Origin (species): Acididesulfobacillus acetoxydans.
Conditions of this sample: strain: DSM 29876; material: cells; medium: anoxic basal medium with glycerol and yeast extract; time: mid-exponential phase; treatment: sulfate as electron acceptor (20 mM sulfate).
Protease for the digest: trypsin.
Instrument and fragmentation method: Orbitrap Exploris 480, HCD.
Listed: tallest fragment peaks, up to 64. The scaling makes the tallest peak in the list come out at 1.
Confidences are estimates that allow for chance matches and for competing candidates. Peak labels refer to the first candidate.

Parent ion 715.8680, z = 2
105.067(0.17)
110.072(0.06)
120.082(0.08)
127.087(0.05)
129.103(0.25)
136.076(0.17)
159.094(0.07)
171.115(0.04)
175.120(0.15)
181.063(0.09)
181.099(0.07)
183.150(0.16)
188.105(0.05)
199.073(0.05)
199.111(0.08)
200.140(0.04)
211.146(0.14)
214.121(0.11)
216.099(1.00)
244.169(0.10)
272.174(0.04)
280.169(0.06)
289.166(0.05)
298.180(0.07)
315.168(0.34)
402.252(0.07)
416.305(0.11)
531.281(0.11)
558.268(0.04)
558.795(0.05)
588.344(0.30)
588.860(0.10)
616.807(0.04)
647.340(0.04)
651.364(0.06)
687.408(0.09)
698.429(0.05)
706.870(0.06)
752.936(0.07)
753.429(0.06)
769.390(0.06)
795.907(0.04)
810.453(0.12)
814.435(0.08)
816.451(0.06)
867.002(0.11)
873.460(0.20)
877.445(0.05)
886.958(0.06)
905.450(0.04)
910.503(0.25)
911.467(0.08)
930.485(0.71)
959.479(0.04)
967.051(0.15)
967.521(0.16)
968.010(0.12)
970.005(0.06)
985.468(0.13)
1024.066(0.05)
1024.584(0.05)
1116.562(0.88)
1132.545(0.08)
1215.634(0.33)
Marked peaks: 159.094 (W immonium), 175.120 (y1), 188.105 (a2), 199.073 (b2-NH3), 216.099 (b2), 289.166 (y2), 315.168 (b3), 402.252 (y3), 558.268 (b5), 558.795 (y9++), 687.408 (y5), 706.870 (precursor-H2O++), 816.451 (y6), 873.460 (y7), 930.485 (y8), 1116.562 (y9), 1215.634 (y10)
Peptide candidates:
  SQVWGGEVWLNR | 0.99
Mods: none; Molecular formula: C65H95N19O18; Precursor error: +7.8 ppm; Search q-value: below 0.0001; From protein: 4Fe-4S ferredoxin, iron-sulphur binding, conserved site (DEACI_4128, A0A8S0Y4V7); Location: 247-258